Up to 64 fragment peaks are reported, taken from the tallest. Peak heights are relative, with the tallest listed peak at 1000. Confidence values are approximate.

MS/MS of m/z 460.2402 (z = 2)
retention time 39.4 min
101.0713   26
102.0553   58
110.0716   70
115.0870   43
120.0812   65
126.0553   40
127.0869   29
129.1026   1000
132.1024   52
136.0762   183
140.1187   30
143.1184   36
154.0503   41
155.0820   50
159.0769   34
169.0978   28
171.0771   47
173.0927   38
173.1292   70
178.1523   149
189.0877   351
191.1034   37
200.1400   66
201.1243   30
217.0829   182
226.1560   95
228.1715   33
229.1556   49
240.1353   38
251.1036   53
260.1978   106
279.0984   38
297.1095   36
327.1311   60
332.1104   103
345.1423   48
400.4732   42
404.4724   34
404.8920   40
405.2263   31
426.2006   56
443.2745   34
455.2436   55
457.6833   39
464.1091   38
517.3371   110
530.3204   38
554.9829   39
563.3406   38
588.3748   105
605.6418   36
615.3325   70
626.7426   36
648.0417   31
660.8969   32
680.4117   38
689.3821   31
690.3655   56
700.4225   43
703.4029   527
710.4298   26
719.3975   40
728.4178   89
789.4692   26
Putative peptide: SEDAGTVKI (98%)
Modifications: none
Elemental formula: C38H66N10O16
Calculated monoisotopic mass: 918.4658 Da
Bonds covered: 5 of 8
Source protein: Extracellular matrix organizing protein FRAS1 (FRAS1, Q86XX4)
Peaks accounted for:
101.0713   26 ?
102.0553   58 imm(E)
110.0716   70 ?
115.0870   43 ?
120.0812   65 ?
126.0553   40 ?
127.0869   29 ?
129.1026   1000 ?
132.1024   52 y1
136.0762   183 ?
140.1187   30 ?
143.1184   36 ?
154.0503   41 ?
155.0820   50 ?
159.0769   34 ?
169.0978   28 ?
171.0771   47 ?
173.0927   38 ?
173.1292   70 ?
178.1523   149 ?
189.0877   351 a2
191.1034   37 ?
200.1400   66 ?
201.1243   30 ?
217.0829   182 b2
226.1560   95 ?
228.1715   33 ?
229.1556   49 ?
240.1353   38 ?
251.1036   53 ?
260.1978   106 y2
279.0984   38 ?
297.1095   36 ?
327.1311   60 ?
332.1104   103 b3
345.1423   48 int DAGT
400.4732   42 ?
404.4724   34 ?
404.8920   40 ?
405.2263   31 ?
426.2006   56 ?
443.2745   34 ?
455.2436   55 ?
457.6833   39 ?
464.1091   38 ?
517.3371   110 y5
530.3204   38 ?
554.9829   39 ?
563.3406   38 ?
588.3748   105 y6
605.6418   36 ?
615.3325   70 ?
626.7426   36 ?
648.0417   31 ?
660.8969   32 ?
680.4117   38 ?
689.3821   31 ?
690.3655   56 ?
700.4225   43 ?
703.4029   527 y7
710.4298   26 ?
719.3975   40 ?
728.4178   89 ?
789.4692   26 ?

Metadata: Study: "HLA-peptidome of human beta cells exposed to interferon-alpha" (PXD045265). Derived from Homo sapiens. Undigested sample; no protease applied. The instrument was Q Exactive HF.